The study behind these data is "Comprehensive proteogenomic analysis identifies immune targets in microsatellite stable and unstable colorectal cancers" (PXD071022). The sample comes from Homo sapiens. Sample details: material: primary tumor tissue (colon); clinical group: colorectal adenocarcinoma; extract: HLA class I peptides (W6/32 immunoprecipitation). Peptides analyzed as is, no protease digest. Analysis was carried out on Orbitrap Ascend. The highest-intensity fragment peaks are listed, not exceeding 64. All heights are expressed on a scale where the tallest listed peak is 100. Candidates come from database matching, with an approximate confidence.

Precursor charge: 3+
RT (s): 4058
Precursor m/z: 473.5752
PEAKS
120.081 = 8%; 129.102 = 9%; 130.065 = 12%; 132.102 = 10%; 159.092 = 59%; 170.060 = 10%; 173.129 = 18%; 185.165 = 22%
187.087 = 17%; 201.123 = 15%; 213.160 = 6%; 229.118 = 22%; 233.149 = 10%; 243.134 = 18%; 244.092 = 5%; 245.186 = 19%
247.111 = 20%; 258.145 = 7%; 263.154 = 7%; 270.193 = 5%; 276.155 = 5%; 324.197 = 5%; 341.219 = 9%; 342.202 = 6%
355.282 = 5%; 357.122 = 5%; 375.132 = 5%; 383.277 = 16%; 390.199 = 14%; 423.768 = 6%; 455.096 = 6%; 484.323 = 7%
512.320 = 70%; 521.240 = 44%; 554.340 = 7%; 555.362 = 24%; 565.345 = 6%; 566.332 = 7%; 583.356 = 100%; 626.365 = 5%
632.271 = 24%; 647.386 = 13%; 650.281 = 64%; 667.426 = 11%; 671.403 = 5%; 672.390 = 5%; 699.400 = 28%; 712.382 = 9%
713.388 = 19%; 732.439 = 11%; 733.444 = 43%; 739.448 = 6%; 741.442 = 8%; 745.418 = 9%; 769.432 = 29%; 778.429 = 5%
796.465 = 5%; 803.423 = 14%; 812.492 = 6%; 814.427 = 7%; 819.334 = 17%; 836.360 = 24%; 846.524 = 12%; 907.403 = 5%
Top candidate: RILEAWEMNEK
Confidence: near certain
Lower-ranked matches: n/a
Modifications: none; Protein match: Serine/threonine-protein phosphatase 6 regulatory subunit 3 (PPP6R3, Q5H9R7); Protein's organism: Homo sapiens; Observed mass: 1417.704 Da; Order not shown by the fragments: R1-I2, E10-K11
Fragment annotation: 583.356 (b5) | 512.320 (b4) | 650.281 (y5) | 159.092 (imm W) | 521.240 (y4) | 769.432 (b6) | 836.360 (y6) | 555.362 (a5) | 632.271 (y5-H2O) | 243.134 (LE internal) | 819.334 (y6-NH3) | 187.087 (y3-NH3++) | 383.277 (b3) | 390.199 (y3) | 129.102 (y1-H2O) | 741.442 (a6) | 484.323 (a4) | 258.145 (y2-H2O) | 566.332 (b5-NH3) | 565.345 (b5-H2O) | 357.122 (EMN-H2O internal) | 276.155 (y2) | 907.403 (y7) | 355.282 (a3) | 375.132 (EMN internal) | 270.193 (b2) | 244.092 (NE internal)